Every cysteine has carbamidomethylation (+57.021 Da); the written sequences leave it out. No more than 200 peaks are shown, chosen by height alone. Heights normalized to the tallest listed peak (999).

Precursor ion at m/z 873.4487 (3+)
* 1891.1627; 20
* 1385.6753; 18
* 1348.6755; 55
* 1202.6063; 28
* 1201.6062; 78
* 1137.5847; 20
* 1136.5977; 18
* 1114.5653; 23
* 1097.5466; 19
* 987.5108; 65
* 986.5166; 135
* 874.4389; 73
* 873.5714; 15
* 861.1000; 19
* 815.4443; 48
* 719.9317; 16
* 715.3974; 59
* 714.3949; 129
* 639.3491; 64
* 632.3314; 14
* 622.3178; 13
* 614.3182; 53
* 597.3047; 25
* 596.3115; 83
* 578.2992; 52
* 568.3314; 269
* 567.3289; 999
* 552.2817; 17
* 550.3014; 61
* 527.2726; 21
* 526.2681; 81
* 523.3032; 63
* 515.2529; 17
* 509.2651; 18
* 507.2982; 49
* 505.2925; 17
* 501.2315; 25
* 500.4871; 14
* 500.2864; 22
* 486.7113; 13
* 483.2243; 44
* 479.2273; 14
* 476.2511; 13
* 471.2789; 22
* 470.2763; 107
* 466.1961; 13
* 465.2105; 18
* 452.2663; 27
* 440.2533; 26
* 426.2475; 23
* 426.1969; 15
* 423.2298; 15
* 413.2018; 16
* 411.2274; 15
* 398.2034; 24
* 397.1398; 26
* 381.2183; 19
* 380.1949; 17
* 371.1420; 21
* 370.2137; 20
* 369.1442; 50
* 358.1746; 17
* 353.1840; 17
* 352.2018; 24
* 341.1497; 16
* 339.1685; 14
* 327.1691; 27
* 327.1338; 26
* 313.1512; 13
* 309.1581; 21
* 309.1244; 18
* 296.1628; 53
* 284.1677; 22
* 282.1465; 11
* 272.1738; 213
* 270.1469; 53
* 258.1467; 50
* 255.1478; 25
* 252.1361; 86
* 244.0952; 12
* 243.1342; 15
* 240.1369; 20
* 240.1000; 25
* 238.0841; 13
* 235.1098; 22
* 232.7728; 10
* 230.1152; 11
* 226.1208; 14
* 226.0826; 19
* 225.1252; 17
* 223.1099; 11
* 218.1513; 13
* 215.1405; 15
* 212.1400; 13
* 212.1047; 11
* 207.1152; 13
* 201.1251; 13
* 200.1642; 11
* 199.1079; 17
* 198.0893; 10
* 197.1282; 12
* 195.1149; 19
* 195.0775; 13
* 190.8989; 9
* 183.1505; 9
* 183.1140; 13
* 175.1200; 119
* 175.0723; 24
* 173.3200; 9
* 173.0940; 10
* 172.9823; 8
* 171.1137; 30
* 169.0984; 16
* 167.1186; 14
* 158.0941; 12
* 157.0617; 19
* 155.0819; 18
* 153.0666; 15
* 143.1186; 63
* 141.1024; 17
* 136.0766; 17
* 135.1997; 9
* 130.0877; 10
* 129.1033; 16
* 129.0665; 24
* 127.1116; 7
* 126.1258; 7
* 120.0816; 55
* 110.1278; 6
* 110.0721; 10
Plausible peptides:
#1 GISSSTVPATQQLFSQGNTFPPTPR - secure
Modifications: none
Formula: C115H180N32O38
Matched intensity: 70%
Cleavages seen: 14 of 24
Protein match: Aryl hydrocarbon receptor nuclear translocator (ARNT, P27540)
Residues: 571-595
Protein's organism: Homo sapiens
Precursor neutral mass: 2617.324 Da
Peaks accounted for: 175.1200 = y1, 272.1738 = y2, 470.2763 = y4, 567.3289 = y5, 284.1677 = y5²⁺, 714.3949 = y6, 815.4443 = y7, 986.5166 = y9, 1114.5653 = y10, 1201.6062 = y11, 1348.6755 = y12, 1137.5847 = y21²⁺, 171.1137 = b2, 258.1467 = b3, 632.3314 = b7, 158.0941 = y1-NH3, 255.1478 = y2-NH3, 452.2663 = y4-H2O, 550.3014 = y5-NH3, 1097.5466 = y10-NH3, 240.1369 = b3-H2O, 327.1691 = b4-H2O, 515.2529 = b6-H2O, 614.3182 = b7-H2O, 143.1186 = a2, 141.1024 = internal PA-CO, 155.0819 = internal AT-H2O, 157.0617 = internal SS-H2O, 167.1186 = internal PP-CO, 169.0984 = internal PA, 173.0940 = internal AT, 175.0723 = internal SS, 183.1140 = internal IS-H2O, 195.1149 = internal PP, 197.1282 = internal VP, 199.1079 = internal PT, 201.1251 = internal IS, 207.1152 = internal FS-CO, 212.1047 = internal TQ-H2O, 230.1152 = internal TQ, 235.1098 = internal FS, 252.1361 = internal PAT-H2O, 270.1469 = internal PAT, 296.1628 = internal PPT, 358.1746 = internal TQQ, 370.2137 = internal QQL, 398.2034 = internal PATQ, 476.2511 = internal QLFS, 526.2681 = internal PATQQ, 639.3491 = internal PATQQL, 120.0816 = immonium F, 471.2789 = y4 isotope, 527.2726 = internal PATQQ isotope, 568.3314 = y5 isotope, 715.3974 = y6 isotope, 1202.6063 = y11 isotope

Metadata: The origin of the sample is Homo sapiens. The protease here was trypsin. Note that fragmentation was by HCD.